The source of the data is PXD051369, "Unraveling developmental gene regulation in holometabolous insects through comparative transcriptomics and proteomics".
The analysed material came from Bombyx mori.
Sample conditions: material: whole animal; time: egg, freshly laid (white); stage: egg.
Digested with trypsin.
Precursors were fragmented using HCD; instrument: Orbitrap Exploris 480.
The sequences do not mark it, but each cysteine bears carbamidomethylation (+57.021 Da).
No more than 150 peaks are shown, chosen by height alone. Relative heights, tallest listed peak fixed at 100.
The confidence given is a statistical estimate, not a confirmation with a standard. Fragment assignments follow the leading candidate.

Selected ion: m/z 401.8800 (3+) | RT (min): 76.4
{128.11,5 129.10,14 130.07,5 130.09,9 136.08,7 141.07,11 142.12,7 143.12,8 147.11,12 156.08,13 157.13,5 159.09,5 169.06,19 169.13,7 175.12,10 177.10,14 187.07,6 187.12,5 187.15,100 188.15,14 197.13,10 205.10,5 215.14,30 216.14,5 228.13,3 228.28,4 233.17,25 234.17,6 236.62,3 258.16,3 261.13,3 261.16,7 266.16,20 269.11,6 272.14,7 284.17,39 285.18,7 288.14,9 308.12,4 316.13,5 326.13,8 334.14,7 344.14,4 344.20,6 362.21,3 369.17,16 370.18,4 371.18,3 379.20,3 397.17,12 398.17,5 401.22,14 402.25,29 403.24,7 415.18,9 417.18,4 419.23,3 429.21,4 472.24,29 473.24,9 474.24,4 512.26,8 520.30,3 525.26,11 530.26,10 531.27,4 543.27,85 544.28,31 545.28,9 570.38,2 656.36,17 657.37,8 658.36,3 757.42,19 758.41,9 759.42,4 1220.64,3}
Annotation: [(147.11, "y1 +K"), (284.17, "y2 +H"), (472.24, "y4 +GM"), (236.62, "y4^2"), (543.27, "y5 +A"), (272.14, "y5^2"), (656.36, "y6 +I"), (379.20, "y7^2 +T"), (187.07, "b2 +EG"), (334.14, "b3 +F"), (129.10, "y1-H2O"), (130.09, "y1-NH3"), (266.16, "y2-H2O"), (169.06, "b2-H2O"), (316.13, "b3-H2O"), (429.21, "b4-H2O"), (530.26, "b5-H2O"), (326.13, "internal GMH"), (344.20, "internal FIT-H2O"), (362.21, "internal FIT"), (397.17, "internal AGMH"), (419.23, "internal GFIT"), (285.18, "y2 isotope"), (398.17, "internal AGMH isotope"), (473.24, "y4 isotope"), (531.27, "b5-H2O isotope"), (544.28, "y5 isotope"), (545.28, "y5 2nd isotope"), (657.37, "y6 isotope")]
Top candidate: EGFITIAGMHK
Chance of being right: 0.99
Mods: none; Chemical formula: C54H86N14O15S; Matched intensity: 44%; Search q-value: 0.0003; Protein's organism: Bombyx mori; Precursor neutral mass: 1202.618 Da; Order taken from the database: E1-G2, G8-M9